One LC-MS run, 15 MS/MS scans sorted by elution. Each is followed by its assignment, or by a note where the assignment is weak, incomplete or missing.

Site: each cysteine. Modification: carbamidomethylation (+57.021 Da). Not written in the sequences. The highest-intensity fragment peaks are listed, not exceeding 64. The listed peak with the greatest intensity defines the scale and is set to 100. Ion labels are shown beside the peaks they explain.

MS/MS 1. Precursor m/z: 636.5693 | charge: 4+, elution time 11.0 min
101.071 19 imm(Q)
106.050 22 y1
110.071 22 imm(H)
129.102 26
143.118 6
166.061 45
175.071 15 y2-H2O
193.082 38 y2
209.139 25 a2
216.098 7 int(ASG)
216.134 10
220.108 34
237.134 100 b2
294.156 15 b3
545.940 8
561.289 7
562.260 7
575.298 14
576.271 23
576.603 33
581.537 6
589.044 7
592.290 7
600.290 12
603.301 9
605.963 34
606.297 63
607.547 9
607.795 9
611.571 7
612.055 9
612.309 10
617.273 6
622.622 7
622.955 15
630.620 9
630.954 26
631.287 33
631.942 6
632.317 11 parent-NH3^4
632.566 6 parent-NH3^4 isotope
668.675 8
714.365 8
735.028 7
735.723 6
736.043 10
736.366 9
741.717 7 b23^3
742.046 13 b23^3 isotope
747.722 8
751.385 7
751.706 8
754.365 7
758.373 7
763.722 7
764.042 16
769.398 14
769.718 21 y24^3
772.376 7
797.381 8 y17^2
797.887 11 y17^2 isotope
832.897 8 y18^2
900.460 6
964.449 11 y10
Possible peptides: {"VHGLSKEQASASGAQKGRTQGGSQSS": "90%"}
Calculated monoisotopic mass: 2542.2484 Da | Neutral mass: 2542.248 Da | Order not shown by the fragments: V1-H2, L4-Q8, S10-K16, G17-S23

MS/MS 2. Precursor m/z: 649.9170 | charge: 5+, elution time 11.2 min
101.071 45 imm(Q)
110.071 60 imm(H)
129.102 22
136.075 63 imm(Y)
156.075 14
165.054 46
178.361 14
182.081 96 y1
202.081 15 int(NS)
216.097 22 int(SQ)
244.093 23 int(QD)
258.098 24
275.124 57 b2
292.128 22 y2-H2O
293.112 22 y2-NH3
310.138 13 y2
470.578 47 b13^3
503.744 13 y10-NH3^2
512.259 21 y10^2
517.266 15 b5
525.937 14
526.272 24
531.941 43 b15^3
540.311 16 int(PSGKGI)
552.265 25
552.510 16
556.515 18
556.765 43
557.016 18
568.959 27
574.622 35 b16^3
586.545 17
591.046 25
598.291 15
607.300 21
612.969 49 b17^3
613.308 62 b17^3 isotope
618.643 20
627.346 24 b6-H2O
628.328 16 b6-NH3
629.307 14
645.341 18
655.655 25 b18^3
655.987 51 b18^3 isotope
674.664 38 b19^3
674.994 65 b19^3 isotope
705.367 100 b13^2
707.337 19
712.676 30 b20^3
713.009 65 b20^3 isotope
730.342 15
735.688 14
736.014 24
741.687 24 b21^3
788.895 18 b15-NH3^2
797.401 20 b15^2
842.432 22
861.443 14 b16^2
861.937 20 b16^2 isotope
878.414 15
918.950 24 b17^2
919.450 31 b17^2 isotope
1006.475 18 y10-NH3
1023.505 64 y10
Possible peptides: {"HHKGGKAHRGTQNPSQDQGNSPSGKGISSQY": "90%"}
Calculated monoisotopic mass: 3244.5470 Da | Neutral mass: 3244.549 Da | Order not shown by the fragments: K3-G5, K6-N13, P14-S15, P22-S29

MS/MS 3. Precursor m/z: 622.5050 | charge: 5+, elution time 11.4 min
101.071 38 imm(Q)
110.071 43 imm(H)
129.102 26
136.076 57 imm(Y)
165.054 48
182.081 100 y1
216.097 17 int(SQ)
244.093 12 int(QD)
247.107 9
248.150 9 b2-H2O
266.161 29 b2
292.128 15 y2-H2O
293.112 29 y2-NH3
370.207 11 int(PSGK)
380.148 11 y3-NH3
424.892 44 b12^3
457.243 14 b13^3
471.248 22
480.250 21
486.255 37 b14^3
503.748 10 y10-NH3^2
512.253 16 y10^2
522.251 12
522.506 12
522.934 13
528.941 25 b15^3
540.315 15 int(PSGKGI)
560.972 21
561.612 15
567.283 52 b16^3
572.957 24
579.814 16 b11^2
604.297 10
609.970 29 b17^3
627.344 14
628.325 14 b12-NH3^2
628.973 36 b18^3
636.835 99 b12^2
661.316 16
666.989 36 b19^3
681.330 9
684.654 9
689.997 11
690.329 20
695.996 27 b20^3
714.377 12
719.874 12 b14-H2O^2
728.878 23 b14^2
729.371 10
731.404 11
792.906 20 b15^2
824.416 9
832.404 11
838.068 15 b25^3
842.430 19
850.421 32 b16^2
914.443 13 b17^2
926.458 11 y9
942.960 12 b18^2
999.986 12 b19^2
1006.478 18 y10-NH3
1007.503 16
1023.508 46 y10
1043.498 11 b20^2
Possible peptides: {"HKGGKAHRGTQNPSQDQGNSPSGKGISSQY": "90%"}
Calculated monoisotopic mass: 3107.4881 Da | Neutral mass: 3107.489 Da | Order not shown by the fragments: H1-K2, G3-Q11, S22-G25, I26-Q29

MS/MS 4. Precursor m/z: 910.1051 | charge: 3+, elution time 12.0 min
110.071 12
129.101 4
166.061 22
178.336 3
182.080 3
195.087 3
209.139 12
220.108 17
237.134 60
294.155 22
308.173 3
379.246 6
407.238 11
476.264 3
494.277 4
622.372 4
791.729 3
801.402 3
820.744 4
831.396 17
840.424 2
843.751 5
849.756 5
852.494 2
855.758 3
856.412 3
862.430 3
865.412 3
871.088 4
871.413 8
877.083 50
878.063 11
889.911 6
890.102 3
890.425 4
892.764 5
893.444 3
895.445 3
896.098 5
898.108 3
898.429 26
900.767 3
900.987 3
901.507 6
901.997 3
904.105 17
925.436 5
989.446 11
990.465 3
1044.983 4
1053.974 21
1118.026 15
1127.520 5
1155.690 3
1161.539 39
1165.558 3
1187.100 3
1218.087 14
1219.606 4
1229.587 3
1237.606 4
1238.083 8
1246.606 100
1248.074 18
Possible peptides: unknown
Neutral mass: 2727.293 Da

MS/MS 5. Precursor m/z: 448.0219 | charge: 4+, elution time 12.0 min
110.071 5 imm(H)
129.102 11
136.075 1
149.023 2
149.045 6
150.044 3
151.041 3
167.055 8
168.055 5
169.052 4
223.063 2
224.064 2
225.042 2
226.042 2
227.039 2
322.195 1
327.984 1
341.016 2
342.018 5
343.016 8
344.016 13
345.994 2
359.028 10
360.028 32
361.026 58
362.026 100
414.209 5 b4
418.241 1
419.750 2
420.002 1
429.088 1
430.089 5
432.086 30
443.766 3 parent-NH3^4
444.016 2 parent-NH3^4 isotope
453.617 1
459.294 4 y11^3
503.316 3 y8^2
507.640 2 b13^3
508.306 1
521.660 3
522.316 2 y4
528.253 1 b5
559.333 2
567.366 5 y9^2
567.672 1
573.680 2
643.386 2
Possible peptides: {"AARDNKKTRIIPRHL": "90%"}
Calculated monoisotopic mass: 1788.0595 Da | Neutral mass: 1788.058 Da | Order not shown by the fragments: A1-D4, T8-I11, P12-R13, H14-L15

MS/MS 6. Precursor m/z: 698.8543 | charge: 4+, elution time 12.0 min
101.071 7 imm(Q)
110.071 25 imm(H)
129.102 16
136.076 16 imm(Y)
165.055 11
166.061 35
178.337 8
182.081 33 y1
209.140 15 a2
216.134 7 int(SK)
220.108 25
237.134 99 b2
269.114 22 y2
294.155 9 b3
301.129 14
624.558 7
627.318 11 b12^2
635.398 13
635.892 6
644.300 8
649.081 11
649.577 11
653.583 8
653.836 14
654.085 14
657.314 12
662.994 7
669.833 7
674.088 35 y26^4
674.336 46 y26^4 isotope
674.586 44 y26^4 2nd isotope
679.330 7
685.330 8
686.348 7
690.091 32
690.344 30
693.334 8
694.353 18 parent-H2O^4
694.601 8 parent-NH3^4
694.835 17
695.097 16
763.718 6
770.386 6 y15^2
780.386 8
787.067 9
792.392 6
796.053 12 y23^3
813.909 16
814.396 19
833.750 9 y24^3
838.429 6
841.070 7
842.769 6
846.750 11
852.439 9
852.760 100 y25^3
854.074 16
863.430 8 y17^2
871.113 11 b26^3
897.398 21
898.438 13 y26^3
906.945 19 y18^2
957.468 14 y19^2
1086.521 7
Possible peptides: {"VHGLSKEQTSVSGAQ[Deamidated]KGRKQGGSQSSY": "30%", "VHGLSKEQTSVSGAQKGRKQ[Deamidated]GGSQSSY": "30%", "VHGLSKEQTSVSGAQKGRKQGGSQ[Deamidated]SSY": "25%", "anything else": "15%"}
Neutral mass: 2791.388 Da

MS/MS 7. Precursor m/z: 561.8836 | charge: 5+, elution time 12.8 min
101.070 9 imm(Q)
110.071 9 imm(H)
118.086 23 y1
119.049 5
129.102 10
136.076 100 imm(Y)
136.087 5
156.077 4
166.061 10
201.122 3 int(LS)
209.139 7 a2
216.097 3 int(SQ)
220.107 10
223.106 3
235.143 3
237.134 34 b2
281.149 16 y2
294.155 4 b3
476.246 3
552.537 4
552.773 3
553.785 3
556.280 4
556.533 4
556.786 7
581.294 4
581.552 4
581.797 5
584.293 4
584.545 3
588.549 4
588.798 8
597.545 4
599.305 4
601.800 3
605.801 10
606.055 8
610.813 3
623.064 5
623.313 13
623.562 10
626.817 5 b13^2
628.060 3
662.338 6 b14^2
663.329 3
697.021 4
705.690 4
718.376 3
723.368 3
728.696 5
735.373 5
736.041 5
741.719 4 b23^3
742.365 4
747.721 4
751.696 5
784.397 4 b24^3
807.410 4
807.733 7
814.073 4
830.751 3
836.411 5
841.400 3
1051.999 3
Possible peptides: {"VHGLSKEQASASGAQKGRTQGGSQSSYV": "90%"}
Calculated monoisotopic mass: 2804.3801 Da | Neutral mass: 2804.382 Da | Order not shown by the fragments: V1-H2, L4-G13, Q15-S23

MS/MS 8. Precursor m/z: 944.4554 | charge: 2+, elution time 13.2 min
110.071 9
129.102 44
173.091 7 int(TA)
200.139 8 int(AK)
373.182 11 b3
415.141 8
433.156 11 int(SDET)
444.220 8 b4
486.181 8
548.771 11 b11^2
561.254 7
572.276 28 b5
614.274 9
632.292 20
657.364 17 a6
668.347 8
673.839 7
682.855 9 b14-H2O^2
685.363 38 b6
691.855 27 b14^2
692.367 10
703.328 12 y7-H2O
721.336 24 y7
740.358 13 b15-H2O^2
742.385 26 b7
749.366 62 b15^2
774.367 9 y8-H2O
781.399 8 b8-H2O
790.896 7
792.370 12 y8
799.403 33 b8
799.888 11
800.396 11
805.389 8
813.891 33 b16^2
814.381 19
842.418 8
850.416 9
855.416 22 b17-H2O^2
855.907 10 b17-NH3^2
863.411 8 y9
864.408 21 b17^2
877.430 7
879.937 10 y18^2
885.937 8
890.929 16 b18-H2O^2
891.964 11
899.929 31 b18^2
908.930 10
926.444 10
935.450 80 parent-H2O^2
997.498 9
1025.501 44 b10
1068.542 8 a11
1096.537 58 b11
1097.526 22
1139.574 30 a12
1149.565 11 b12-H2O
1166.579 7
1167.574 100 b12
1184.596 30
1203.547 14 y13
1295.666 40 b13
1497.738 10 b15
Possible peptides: {"ESRAQLGGPEAAKSDETAA": "99%"}
Calculated monoisotopic mass: 1886.8970 Da | Neutral mass: 1886.896 Da | Order not shown by the fragments: S2-R3, P9-E10

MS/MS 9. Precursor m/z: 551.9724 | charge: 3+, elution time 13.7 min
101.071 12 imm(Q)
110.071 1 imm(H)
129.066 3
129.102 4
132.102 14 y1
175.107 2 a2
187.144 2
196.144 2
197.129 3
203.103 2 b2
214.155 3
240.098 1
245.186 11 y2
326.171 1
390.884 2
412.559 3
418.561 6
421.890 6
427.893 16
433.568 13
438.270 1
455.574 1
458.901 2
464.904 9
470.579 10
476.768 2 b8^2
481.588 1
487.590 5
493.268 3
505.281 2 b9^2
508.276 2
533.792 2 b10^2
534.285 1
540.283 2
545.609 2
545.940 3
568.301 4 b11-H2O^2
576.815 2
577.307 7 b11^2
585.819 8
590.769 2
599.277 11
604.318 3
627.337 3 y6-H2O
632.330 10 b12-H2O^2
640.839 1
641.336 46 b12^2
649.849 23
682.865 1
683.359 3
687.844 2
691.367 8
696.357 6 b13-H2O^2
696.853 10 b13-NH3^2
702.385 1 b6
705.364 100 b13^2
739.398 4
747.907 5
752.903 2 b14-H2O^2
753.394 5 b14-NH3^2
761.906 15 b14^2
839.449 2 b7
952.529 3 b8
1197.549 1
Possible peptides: {"TTKSQRHLGGSQQLL": "99%"}
Calculated monoisotopic mass: 1652.8958 Da | Neutral mass: 1652.895 Da | Order not shown by the fragments: K3-R6

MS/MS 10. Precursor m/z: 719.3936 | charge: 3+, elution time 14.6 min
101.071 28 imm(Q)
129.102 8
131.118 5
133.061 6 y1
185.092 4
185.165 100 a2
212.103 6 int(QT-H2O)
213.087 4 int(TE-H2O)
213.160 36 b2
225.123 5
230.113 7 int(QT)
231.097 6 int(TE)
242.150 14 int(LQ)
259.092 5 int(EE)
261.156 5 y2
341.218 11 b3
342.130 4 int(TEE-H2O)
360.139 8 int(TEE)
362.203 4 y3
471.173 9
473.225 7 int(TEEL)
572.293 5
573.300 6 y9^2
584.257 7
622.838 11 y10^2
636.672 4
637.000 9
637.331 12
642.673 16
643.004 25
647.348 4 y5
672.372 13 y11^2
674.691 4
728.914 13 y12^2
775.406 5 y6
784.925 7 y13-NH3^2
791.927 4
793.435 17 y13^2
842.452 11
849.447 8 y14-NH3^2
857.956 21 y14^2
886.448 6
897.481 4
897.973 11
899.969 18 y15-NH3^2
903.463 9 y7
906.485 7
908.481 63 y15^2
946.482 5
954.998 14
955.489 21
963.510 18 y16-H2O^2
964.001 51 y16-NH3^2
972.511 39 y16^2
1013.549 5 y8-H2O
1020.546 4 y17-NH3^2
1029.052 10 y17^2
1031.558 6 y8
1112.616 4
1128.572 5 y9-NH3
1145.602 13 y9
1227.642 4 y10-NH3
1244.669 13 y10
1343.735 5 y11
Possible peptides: {"VLQTEELVVNKQQRETKN": "99%"}
Calculated monoisotopic mass: 2155.1597 Da | Neutral mass: 2155.159 Da | Order not shown by the fragments: R14-E15

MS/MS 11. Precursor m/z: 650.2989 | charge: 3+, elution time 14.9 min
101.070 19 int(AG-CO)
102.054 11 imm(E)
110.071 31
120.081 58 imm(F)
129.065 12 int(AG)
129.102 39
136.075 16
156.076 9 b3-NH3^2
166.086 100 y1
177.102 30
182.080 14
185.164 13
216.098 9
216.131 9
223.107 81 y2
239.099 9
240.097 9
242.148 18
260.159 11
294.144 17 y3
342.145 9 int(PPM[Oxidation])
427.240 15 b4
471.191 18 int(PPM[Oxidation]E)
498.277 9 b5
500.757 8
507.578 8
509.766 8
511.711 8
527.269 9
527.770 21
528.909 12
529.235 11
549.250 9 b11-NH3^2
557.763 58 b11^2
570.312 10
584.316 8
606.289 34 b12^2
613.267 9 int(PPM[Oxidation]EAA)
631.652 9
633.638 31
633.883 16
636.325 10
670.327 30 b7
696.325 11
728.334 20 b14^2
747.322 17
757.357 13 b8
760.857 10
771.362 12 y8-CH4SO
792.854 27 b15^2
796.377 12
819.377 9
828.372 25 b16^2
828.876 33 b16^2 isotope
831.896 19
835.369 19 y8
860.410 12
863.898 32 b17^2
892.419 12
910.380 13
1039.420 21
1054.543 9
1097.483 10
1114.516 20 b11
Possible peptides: {"RGNVAGDSKNDPPM[Oxidation]EAAGF": "95%"}
Calculated monoisotopic mass: 1947.8745 Da | Neutral mass: 1947.875 Da | Order not shown by the fragments: R1-V4, G6-D7, K9-D11, P13-M14

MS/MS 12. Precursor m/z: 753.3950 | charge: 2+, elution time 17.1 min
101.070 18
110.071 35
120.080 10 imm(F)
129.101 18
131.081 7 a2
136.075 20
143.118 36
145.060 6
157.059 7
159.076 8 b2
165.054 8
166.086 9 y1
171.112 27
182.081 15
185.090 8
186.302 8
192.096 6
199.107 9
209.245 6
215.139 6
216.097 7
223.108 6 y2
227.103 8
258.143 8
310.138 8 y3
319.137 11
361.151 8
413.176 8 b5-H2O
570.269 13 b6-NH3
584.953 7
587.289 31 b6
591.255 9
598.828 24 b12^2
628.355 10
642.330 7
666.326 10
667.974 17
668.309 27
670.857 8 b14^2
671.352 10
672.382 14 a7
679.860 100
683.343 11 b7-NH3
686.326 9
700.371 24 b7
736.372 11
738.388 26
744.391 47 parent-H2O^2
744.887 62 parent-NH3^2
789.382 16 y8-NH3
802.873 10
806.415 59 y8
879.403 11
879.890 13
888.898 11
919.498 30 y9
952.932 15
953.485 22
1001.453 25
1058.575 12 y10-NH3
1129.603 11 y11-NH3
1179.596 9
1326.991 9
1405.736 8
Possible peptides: {"SANSARLPGVSRSGF": "90%"}
Calculated monoisotopic mass: 1504.7746 Da | Neutral mass: 1504.775 Da | Order not shown by the fragments: S1-A2, N3-R6, P8-R12

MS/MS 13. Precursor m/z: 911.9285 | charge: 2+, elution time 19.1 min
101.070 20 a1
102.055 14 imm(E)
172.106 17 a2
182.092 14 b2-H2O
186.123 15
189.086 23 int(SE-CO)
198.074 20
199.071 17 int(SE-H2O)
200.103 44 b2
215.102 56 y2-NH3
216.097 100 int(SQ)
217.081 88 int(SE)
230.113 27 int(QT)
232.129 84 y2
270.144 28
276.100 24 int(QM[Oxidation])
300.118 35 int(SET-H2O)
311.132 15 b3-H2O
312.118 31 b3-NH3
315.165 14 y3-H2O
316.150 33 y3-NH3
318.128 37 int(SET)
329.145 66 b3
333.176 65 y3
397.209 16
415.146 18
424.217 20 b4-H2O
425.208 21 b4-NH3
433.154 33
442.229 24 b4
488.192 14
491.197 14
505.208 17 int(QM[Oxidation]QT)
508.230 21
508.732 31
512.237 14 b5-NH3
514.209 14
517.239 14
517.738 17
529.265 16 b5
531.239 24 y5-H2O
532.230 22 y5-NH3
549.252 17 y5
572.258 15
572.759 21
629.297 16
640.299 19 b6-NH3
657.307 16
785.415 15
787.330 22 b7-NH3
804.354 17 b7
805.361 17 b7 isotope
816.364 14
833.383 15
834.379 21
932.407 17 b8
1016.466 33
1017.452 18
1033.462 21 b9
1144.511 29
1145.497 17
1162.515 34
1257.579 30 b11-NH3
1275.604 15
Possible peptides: {"QAELSQM[Oxidation]QTQISETNV": "99%"}
Calculated monoisotopic mass: 1821.8415 Da | Neutral mass: 1821.842 Da | Order not shown by the fragments: Q1-A2, Q6-M7, Q10-I11, S12-E13, N15-V16

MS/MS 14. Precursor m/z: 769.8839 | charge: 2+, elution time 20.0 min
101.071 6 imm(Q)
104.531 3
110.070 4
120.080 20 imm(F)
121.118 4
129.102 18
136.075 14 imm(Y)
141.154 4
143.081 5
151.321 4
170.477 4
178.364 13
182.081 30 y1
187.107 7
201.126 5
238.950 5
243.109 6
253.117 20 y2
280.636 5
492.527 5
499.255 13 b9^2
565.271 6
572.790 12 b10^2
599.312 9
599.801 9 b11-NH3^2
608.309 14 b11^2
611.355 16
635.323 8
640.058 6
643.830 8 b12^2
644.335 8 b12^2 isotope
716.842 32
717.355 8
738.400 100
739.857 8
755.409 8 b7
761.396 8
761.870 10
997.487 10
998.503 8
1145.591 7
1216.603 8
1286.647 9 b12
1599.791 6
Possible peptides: {"KTNPSNINQFAAAY": "90%"}
Calculated monoisotopic mass: 1537.7525 Da | Neutral mass: 1537.753 Da | Order not shown by the fragments: K1-I7, N8-Q9

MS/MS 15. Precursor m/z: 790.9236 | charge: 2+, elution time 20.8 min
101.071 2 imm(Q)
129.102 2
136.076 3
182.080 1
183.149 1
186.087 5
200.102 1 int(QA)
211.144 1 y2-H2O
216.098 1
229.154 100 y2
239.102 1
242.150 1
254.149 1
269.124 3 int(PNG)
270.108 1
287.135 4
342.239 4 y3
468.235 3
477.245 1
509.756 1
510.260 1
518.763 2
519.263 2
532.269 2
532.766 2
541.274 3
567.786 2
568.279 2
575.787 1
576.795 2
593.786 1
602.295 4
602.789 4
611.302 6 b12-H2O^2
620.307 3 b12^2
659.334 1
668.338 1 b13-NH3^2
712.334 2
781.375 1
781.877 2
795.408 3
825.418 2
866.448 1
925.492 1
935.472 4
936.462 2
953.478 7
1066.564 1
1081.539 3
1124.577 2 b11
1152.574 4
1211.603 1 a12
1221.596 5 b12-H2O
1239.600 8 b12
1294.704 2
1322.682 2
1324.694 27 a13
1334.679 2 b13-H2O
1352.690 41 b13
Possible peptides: {"RVPNGAKQADSDIPL": "90%"}
Calculated monoisotopic mass: 1579.8318 Da | Neutral mass: 1579.833 Da | Order not shown by the fragments: R1-S11, P14-L15

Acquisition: Material from Homo sapiens was analysed. The sample: material: sperm; extract: acid-extracted protamines, gel bands of protamine 1 and 2. The enzyme used for digestion was chymotrypsin. Data acquired on Orbitrap Fusion Lumos.